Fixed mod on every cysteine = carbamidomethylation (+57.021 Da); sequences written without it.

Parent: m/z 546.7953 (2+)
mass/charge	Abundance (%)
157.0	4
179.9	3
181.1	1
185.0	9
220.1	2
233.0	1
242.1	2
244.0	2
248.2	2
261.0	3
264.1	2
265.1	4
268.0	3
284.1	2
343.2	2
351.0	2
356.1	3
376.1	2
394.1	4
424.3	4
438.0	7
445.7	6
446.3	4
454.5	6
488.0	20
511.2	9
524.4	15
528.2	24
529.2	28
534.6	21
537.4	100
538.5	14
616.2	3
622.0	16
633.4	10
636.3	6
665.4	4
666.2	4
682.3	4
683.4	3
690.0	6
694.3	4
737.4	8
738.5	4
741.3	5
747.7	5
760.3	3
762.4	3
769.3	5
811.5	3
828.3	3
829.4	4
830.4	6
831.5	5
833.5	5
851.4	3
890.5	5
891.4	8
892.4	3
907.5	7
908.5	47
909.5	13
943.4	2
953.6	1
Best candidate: AIGNTELENK[+4.0251]
Chance of being right: 0.99
Close rivals: none
Molecular formula: C45H73[2H]4N13O18
Calculated monoisotopic mass: 1091.5761 Da
Precursor error: -0.0 ppm
Matched intensity: 47%
Bonds covered: 7 of 9
Protein match: Exosome RNA helicase MTR4 (MTREX, P42285)
Protein positions: 1013-1022
Organism: Homo sapiens
Observed mass: 1091.576 Da
Peaks accounted for: y2 = 265.1; y3 = 394.1; y5 = 636.3; y6 = 737.4; y7 = 851.4; y8 = 908.5; y9++ = 511.2; b2 = 185.0; b3 = 242.1; b4 = 356.1; b8 = 828.3; y3-H2O = 376.1; y7-H2O = 833.5; y8-H2O = 890.5; y8-NH3 = 891.4; b7-NH3 = 682.3; b8-NH3 = 811.5; parent-H2O++ = 537.4; y6 isotope = 738.5; y8-NH3 isotope = 892.4; y8 isotope = 909.5

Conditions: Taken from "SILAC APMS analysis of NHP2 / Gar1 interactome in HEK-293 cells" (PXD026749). The specimen is from Homo sapiens. Affinity purification coupled to triple SILAC quantification was used to map the interactomes of the box H/ACA RNP core proteins NHP2 and GAR1 in human cells, to identify assembly intermediates and associated factors. GFP-tagged baits were induced for 3 h in stable cell lines, and GFP-Trap immunoprecipitates from differently labelled control and bait cells were pooled and analysed together. Recorded for this sample: strain: HEK293 Flp-In T-REx; material: GFP-Trap immunoprecipitate from whole-cell extract; treatment: doxycycline induction of GFP-tagged bait; time: 3 h induction; extract: SDS-PAGE gel slices, in-gel trypsin digest; mixed silac conditions: parental control cells (light), GFP-NHP2 (medium), GFP-GAR1 (heavy). Digest: trypsin. Acquisition was done on LTQ Orbitrap Elite. Low-resolution MS/MS; allow 0.5 m/z on fragment masses.